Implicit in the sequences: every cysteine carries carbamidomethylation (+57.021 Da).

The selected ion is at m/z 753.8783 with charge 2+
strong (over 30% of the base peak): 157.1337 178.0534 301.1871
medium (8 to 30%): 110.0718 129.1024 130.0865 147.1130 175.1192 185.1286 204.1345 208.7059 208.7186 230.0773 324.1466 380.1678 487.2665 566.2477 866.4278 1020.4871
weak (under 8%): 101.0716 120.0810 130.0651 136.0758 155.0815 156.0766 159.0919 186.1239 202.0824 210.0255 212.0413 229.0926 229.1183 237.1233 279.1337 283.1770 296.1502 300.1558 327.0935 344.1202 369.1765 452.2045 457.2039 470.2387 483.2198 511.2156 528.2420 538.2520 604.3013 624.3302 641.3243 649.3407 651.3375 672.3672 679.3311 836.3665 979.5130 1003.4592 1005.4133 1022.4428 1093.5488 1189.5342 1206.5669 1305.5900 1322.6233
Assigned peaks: 147.1130 (y1+), 204.1345 (y2+), 301.1871 (y3+), 487.2665 (y4+), 624.3302 (y5+), 866.4278 (y7+), 979.5130 (y8+), 1093.5488 (y9+), 604.3013 (y10++), 1322.6233 (y11+), 185.1286 (b2+), 300.1558 (b3+), 528.2420 (b5+), 641.3243 (b6+), 1020.4871 (b9+), 1206.5669 (b10+), 129.1024 (y1-H2O+), 130.0865 (y1-NH3+), 186.1239 (y2-H2O+), 283.1770 (y3-H2O+), 470.2387 (y4-NH3+), 1305.5900 (y11-NH3+), 511.2156 (b5-NH3+), 1003.4592 (b9-NH3+), 1189.5342 (b10-NH3+), 157.1337 (a2+), 155.0815 (int. PG), 202.0824 (int. DN-CO), 229.0926 (int. NN), 229.1183 (int. ID), 230.0773 (int. DN), 296.1502 (int. HW-CO), 324.1466 (int. HW), 344.1202 (int. DNN), 380.1678 (int. NQH), 452.2045 (int. QHW), 457.2039 (int. IDNN), 566.2477 (int. NQHW), 101.0716 (imm. Q), 110.0718 (imm. H), 159.0919 (imm. W)
Possible identities:
1. AIDNNLNQHWPGK (high)
Chemical formula: C66H99N21O20
Calculated monoisotopic mass: 1505.7375 Da
Precursor error: +3.0 ppm
Matched intensity: 74%
Bonds covered: 10 of 12
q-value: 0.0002
Residues the ladder does not order: A1-I2, N7-Q8

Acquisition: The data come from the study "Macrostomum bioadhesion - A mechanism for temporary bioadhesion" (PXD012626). Taxonomy: Macrostomum lignano. Experimental condition: strain: DV1; material: tail tissue; extract: deglycosylated. The proteins were cleaved with trypsin. MS2 spectra: HCD, acquired on Q Exactive.